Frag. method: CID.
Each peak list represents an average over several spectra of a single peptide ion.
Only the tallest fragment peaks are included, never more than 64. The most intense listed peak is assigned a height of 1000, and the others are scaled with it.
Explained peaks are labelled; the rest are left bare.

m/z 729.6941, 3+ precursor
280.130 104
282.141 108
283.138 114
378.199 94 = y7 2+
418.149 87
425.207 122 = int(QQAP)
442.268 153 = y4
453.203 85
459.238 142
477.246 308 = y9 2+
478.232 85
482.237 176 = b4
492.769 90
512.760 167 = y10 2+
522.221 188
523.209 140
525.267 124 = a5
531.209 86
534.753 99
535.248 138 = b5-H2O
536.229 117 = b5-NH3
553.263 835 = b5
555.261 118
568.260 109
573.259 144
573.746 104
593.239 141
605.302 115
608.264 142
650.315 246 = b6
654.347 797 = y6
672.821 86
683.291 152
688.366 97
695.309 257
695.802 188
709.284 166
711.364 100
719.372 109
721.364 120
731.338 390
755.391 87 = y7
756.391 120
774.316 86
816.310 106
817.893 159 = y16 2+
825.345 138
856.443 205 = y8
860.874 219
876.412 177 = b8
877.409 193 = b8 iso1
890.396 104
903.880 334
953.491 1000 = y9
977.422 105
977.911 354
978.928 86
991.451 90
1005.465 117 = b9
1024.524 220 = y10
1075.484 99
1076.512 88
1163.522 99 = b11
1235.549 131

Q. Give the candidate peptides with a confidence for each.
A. PQQQAPPEESAAPTTPDVAPR
Confidence: very high

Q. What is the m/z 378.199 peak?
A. m/z 378.199, ion y7 2+, the last 7 residues (TPDVAPR), charge 2+.

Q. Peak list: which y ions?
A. y4, y6, y7, y8, y9, y10 and y16.

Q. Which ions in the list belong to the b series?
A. b4, b5, b6, b8, b9 and b11.

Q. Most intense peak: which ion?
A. The peak at m/z 953.491 is y9: the last 9 residues (PTTPDVAPR), charge 1+.